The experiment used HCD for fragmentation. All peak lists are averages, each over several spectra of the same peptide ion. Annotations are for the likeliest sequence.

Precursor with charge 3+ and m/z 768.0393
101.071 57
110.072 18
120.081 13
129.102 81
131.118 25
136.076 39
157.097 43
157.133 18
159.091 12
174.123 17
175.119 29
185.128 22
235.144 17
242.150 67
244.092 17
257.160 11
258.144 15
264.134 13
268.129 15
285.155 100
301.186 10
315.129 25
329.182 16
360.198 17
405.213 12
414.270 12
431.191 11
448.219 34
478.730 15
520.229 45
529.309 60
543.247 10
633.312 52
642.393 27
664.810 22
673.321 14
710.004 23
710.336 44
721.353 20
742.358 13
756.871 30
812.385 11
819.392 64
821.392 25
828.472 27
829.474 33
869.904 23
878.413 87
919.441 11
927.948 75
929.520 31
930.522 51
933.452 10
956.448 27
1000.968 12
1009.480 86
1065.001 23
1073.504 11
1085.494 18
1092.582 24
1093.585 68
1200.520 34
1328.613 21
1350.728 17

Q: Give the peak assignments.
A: 175.119 = y(1) +R, 360.198 = y(3) +GQ, 520.229 = y(4) +C[Carbamidomethyl], 633.312 = y(5) +I, 819.392 = y(6) +W, 956.448 = y(7) +H, 478.730 = y(7)++, 1085.494 = y(8) +E, 543.247 = y(8)++, 1200.520 = y(9) +D, 1328.613 = y(10) +K, 664.810 = y(10)++, 721.353 = y(11)++ +L, 756.871 = y(12)++ +A, 821.392 = y(13)++ +E, 878.413 = y(14)++ +N, 927.948 = y(15)++ +V, 1009.480 = y(16)++ +Y, 673.321 = y(16)+++, 1073.504 = y(17)++ +Q, 157.097 = b(1) +[Carbamyl]-L, 285.155 = b(2) +Q, 448.219 = b(3) +Y, 742.358 = b(12)++, 812.385 = y(13)-H2O++, 869.904 = y(14)-NH3++, 919.441 = y(15)-NH3++, 1000.968 = y(16)-NH3++, 1065.001 = y(17)-NH3++, 268.129 = b(2)-NH3, 431.191 = b(3)-NH3, 129.102 = a(1), 257.160 = a(2), 157.133 = int(AL-CO), 185.128 = int(AL), 244.092 = int(NE), 315.129 = int(NEA), 101.071 = immonium Q, 110.072 = immonium H, 136.076 = immonium Y, 159.091 = immonium W

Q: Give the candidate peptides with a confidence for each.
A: [Carbamyl]-LQYVNEALKDEHWIC[Carbamidomethyl]GQR
Confidence: very strong, 99%